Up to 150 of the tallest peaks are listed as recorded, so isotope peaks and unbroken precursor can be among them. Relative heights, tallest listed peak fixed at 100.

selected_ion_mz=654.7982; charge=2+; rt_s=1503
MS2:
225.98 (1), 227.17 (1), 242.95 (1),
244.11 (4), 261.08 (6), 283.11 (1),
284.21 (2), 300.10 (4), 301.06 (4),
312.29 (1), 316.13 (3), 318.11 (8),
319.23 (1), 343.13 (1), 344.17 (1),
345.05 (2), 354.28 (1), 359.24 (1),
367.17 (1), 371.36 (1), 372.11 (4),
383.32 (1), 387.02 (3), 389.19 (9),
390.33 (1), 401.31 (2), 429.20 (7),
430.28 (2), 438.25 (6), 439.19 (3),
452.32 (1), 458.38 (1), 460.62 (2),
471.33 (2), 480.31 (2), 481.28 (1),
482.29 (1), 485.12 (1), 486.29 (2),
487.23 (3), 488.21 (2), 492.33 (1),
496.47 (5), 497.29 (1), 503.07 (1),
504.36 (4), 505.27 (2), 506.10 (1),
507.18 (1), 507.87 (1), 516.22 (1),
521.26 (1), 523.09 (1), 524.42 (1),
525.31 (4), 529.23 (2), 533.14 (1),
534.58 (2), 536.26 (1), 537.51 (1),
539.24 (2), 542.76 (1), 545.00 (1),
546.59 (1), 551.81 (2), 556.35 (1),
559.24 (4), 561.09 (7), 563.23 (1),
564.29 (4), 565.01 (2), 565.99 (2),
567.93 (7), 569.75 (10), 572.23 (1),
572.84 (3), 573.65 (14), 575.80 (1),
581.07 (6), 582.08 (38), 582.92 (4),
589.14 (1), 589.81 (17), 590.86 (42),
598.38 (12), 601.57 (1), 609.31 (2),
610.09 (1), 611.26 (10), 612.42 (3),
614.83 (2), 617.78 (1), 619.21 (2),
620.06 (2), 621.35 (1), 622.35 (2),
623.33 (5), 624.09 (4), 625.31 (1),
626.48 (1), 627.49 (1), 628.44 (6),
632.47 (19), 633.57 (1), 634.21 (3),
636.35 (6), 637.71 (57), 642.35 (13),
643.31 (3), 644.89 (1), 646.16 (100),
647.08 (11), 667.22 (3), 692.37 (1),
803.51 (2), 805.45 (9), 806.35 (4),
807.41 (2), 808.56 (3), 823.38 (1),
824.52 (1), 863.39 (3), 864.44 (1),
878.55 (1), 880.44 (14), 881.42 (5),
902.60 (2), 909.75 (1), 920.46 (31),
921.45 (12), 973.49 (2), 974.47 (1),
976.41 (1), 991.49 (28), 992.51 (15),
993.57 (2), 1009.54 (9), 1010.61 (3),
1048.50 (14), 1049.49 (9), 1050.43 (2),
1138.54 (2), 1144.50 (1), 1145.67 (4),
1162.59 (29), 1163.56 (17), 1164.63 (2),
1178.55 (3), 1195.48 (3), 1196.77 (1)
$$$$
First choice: IGEEGRYDAGNQ
P(correct): 0.99
Other possibilities: nothing close
Calculated mass: 1307.5742 Da
Mass error: +5.8 ppm
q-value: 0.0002
Protein match: NADH-quinone oxidoreductase subunit C (nuoC, A0A1E7YRX2)
Stretches of unproven order: G5-R6
Fragment ions:
- y2 +NQ, 261.08
- y3 +G, 318.11
- y4 +A, 389.19
- y5 +D, 504.36
- y6 +Y, 667.22
- y8 +GR, 880.44
- y9 +E, 1009.54
- y10²⁺ +E, 569.75
- y11 +G, 1195.48
- y11²⁺, 598.38
- b4, 429.20
- b6 +GR, 642.35
- b7 +Y, 805.45
- b8 +D, 920.46
- b9 +A, 991.49
- b10 +G, 1048.50
- b11 +N, 1162.59
- b11²⁺, 582.08
- y2-NH3, 244.11
- y3-NH3, 301.06
- y4-NH3, 372.11
- y5-NH3, 487.23
- y8-NH3, 863.39
- y11-NH3, 1178.55
- b9-H2O, 973.49
- precursor-H2O²⁺, 646.16
- y4 isotope, 390.33
- b4 isotope, 430.28
- y5 isotope, 505.27
- b6 isotope, 643.31
- y8-NH3 isotope, 864.44
- y8 isotope, 881.42
- b8 isotope, 921.45
- b9 isotope, 992.51
- y9 isotope, 1010.61
- b10 isotope, 1049.49
- b11 isotope, 1163.56

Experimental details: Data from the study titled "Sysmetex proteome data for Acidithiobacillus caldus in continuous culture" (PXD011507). Organism(s): Acidithiobacillus caldus. Experimental condition: strain: DSM 8584; genome: GCF_000175575.2; setting: axenic continuous culture, 38 °C; medium: Mackintosh basal salt medium with 5 mM potassium tetrathionate, pH 2.0. The digesting enzyme was trypsin. Instrument: LTQ Orbitrap Elite; fragmentation: CID. Fragments were measured at unit resolution, so match them within 0.5 m/z.